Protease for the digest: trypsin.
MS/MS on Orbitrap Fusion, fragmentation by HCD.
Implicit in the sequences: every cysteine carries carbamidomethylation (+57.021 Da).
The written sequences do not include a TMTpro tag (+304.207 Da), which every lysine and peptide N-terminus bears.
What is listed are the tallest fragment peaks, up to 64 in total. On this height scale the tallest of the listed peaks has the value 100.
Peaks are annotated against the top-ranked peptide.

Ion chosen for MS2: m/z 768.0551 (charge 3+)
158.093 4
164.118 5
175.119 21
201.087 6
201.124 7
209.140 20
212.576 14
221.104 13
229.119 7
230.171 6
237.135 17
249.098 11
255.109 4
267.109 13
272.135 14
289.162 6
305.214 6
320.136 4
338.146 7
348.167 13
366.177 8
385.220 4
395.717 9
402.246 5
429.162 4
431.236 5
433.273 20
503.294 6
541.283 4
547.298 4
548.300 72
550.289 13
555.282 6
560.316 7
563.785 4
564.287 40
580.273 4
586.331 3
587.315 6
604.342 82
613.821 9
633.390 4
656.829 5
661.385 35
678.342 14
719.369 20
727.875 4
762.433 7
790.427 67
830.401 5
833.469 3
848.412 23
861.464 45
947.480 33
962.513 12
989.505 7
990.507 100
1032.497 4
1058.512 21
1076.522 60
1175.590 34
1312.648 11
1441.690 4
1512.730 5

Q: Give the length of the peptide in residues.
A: The peptide has 17 residues.

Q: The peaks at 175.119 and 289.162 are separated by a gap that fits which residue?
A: The difference is 114.043, which corresponds to asparagine (N), residue mass 114.043.

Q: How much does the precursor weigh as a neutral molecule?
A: Applying (m/z − 1.00728) × 3 yields 2301.143 Da.

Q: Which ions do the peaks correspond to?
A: 175.119 [y1], 289.162 [y2], 402.246 [y3], 503.294 [y4], 604.342 [y5], 719.369 [y6], 848.412 [y7], 947.480 [y8], 1076.522 [y9], 1175.590 [y10], 1312.648 [y11], 656.829 [y11^2], 1441.690 [y12], 1512.730 [y13], 433.273 [b1], 548.300 [b2], 661.385 [b3], 790.427 [b4], 861.464 [b5], 990.507 [b6], 564.287 [b7^2], 613.821 [b8^2], 678.342 [b9^2], 727.875 [b10^2], 158.093 [y1-17], 272.135 [y2-17], 385.220 [y3-17], 586.331 [y5-18], 587.315 [y5-17], 830.401 [y7-18], 1058.512 [y9-18], 555.282 [b7-18^2], 633.390 [a3], 762.433 [a4], 833.469 [a5], 962.513 [a6], 201.087 [internal EA], 201.124 [internal DL-28], 209.140 [internal HV-28], 229.119 [internal DL], 237.135 [internal HV], 249.098 [internal EH-18], 267.109 [internal EH], 320.136 [internal AEH-18], 338.146 [internal AEH], 348.167 [internal EHV-18], 366.177 [internal EHV], 305.214 [tag ion]

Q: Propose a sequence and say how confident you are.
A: QDLEAEHVEVEDTTLNR
Confidence: very high
Other contenders: nothing close